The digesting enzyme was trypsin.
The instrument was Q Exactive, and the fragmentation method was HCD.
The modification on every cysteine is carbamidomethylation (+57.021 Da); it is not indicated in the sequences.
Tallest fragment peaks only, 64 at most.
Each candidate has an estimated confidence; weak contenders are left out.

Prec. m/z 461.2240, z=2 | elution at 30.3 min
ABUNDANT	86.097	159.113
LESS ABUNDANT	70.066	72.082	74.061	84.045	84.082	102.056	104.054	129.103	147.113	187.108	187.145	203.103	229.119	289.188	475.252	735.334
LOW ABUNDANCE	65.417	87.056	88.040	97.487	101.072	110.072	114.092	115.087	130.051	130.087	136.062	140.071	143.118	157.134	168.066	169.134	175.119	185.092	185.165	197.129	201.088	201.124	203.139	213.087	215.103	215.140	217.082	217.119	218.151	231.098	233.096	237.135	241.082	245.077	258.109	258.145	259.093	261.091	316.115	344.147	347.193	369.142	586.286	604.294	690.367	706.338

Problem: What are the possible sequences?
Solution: SVMEGEAAK (near certain, 99%)

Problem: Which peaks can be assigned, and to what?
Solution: 147.113 is y1, 218.151 is y2, 289.188 is y3, 475.252 is y5, 604.294 is y6, 735.334 is y7, 187.108 is b2, 129.103 is y1-H2O, 130.087 is y1-NH3, 201.124 is y2-NH3, 586.286 is y6-H2O, 159.113 is a2, 258.109 is GEA internal, 316.115 is EGE internal, 72.082 is imm. V, 84.045 is imm. E-H2O, 84.082 is imm. K-NH3, 102.056 is imm. E, 104.054 is imm. M

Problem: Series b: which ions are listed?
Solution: b2.